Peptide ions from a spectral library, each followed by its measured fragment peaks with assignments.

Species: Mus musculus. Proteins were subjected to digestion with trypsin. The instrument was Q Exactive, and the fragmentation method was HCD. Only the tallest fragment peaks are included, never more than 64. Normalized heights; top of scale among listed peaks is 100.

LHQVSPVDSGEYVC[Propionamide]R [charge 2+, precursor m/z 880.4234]
132.83 2
136.08 4 imm. Y
155.09 4
166.06 20
171.08 2
175.12 7 y1
178.13 5
183.11 3
200.14 4 int(QV-CO)
223.15 16 a2
228.13 4 int(QV)
233.14 4 b2-H2O
234.12 18
249.10 2
251.15 100 b2
251.16 3
266.12 9 int(HQ)
294.12 5
297.15 4 int(QVS-H2O)
302.88 10
312.15 2 int(PVD)
315.16 3 int(QVS)
332.14 2 y2-NH3
347.18 4
349.16 5 y2
361.20 5 b3-H2O
362.18 3 b3-NH3
365.19 4 int(HQV)
379.21 69 b3
393.19 6
415.77 2
431.21 2 y3-NH3
448.23 2 y3
450.28 4 a4
452.22 3 int(HQVS)
478.28 11 b4
480.22 2
530.26 2
547.30 4 b5-H2O
553.34 2
565.31 9 b5
611.29 8 y4
686.98 4
746.34 3 y13-H2O++
797.36 5 y6
806.36 4
823.88 8 y14++
824.38 9 y14++ iso1
871.91 5 parent-NH3++
884.39 38 y7
960.46 3
999.42 11 y8
1098.48 3 y9
1150.54 2
1166.58 3
1195.39 3
1195.54 50 y10
1264.56 2 y11-H2O
1282.57 53 y11
1381.64 33 y12
1491.69 7 y13-H2O
1492.68 17 y13-NH3
1509.69 24 y13
1616.78 2
Estimated probability: 90%

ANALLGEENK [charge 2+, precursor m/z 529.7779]
84.04 11 imm. E-H2O
84.08 49 imm. K-NH3
86.09 4
86.10 77 imm. L/I
102.06 8 imm. E
107.05 8
110.07 7
112.09 6
115.09 5
120.08 4
129.07 4
129.10 100 y1-H2O
130.09 17 y1-NH3
136.08 11
141.07 9
143.12 23
147.11 35 y1
158.09 7 a2
169.06 12 b2-NH3
171.11 6
173.13 6
175.12 15
185.13 4
186.09 48 b2
186.12 10
187.07 6
195.04 16
199.14 5
200.09 5
205.91 14
205.93 27
205.94 12
205.95 9
205.96 7
205.96 5
212.10 11
213.05 11
218.15 6
226.12 5
244.13 4 y2-NH3
257.12 39 b3
258.09 7
260.20 9
261.16 18 y2
299.17 6 int(NAL)
302.89 7
325.19 19
331.23 4
353.18 4 b4-NH3
370.21 6 b4
371.17 16
372.19 7 y3-H2O
390.20 6 y3
484.26 9
501.70 5
539.26 4
576.26 33 y5
667.32 6
689.35 30 y6
743.45 17
802.43 8 y7
810.37 5
873.47 11 y8
887.39 11
Estimated probability: 99%

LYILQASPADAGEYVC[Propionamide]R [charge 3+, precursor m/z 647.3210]
136.08 96 imm. Y
141.10 12 int(PA-CO)
143.12 10
147.11 13
159.08 10 int(AS)
169.10 16 int(PA)
173.13 7
175.12 40 y1
183.11 7
185.09 7 int(SP)
187.07 17 int(AD)
187.11 9
199.18 11 int(IL-CO)
201.12 14
206.10 50
206.11 22
206.12 20
206.13 16
206.13 10
206.14 7
227.17 14 int(IL)
228.13 8
242.15 15 int(LQ)
243.13 8
244.09 7 int(DAG)
249.16 57 a2
256.20 10
258.11 8 int(ADA)
272.17 20
277.15 68 b2
284.12 50 int(PAD)
302.87 9
313.19 9 int(LQA)
327.17 9 int(ASPA)
332.14 15 y2-NH3
349.16 43 y2
355.16 10 int(PADA)
355.23 11 int(ILQ)
371.16 12 int(SPAD)
390.24 27 b3
412.18 8 int(PADAG)
442.19 7
448.23 52 y3
503.32 7 b4
576.26 13 y10++
598.33 8
611.30 100 y4
702.42 9 b6
740.34 34 y5
751.37 7
768.38 9
771.44 11 b7-H2O
779.36 7
787.40 7
797.36 98 y6
868.39 31 y7
878.43 11
983.42 43 y8
996.49 10
1009.51 16
1036.45 8 y9-H2O
1054.46 14 y9
1151.51 26 y10
1309.59 8
Estimated probability: 90%